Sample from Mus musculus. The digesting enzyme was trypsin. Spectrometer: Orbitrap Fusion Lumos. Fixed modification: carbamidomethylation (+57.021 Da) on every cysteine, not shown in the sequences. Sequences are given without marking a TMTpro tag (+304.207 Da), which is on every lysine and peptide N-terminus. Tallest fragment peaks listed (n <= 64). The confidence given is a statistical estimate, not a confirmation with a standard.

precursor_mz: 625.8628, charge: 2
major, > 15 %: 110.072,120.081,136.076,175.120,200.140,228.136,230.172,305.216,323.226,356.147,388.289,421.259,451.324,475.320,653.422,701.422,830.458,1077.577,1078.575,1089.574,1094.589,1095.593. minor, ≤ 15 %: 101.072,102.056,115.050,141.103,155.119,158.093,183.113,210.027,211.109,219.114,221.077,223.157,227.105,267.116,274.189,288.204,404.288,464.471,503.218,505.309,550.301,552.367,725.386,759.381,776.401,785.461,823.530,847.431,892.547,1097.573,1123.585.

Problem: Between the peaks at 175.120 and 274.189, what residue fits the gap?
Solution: A gap of 99.069 fits valine (V), residue mass 99.068.

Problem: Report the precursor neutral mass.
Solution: (m/z − 1.00728) × 2 = 1249.711 Da.

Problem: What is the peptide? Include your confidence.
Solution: VAPEEFVR (fairly confident)

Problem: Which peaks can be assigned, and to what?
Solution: 102.056 E immonium, 120.081 F immonium, 158.093 y1-NH3, 175.120 y1, 274.189 y2, 305.216 cleaved tag, 356.147 PEE internal, 404.288 b1, 421.259 y3, 475.320 b2, 503.218 PEEF internal, 550.301 y4, 701.422 b4, 759.381 y6-NH3, 776.401 y6, 830.458 b5, 847.431 y7